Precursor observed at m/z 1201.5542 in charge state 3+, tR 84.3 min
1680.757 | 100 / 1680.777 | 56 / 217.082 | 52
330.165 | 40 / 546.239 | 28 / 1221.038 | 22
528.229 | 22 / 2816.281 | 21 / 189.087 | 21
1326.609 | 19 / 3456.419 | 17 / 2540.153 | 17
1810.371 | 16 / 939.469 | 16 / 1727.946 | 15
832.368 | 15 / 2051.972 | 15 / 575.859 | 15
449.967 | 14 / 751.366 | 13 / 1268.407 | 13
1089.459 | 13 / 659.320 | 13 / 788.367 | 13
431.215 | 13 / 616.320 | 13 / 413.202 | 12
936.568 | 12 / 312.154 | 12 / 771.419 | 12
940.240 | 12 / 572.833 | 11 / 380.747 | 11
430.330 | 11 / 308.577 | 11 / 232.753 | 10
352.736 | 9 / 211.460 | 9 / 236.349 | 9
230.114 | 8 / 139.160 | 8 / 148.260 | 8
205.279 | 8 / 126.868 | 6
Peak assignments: y5 at 616.32, y13 at 1680.76, y22^2 at 1326.61, b2 +SE at 217.08, b3 +L at 330.17, b4 +T at 431.22, b5 +D at 546.24, b6 +I at 659.32, b7 +E at 788.37, y13-NH3^2 at 832.37, b3-H2O at 312.15, b4-H2O at 413.20, b5-H2O at 528.23, a2 at 189.09, internal TQ at 230.11
Plausible peptides:
- SELTDIEYIVTQENGTEPPFMNEYWNHFAK (0.90)
PTMs: none
Molecular formula: C163H232N38O53S
Backbone bonds with an ion: 9 of 29
Organism: Staphylococcus aureus
Precursor neutral mass: 3601.641 Da
Residues whose order the peaks leave open: S1-E2, I9-E17, P18-W25, N26-K30

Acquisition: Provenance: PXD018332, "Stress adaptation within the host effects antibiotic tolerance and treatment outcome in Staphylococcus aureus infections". Derived from Staphylococcus aureus. The sample: extract: insoluble protein fraction, trypsin digest. The enzyme used for digestion was trypsin. Instrument for these spectra: Q Exactive.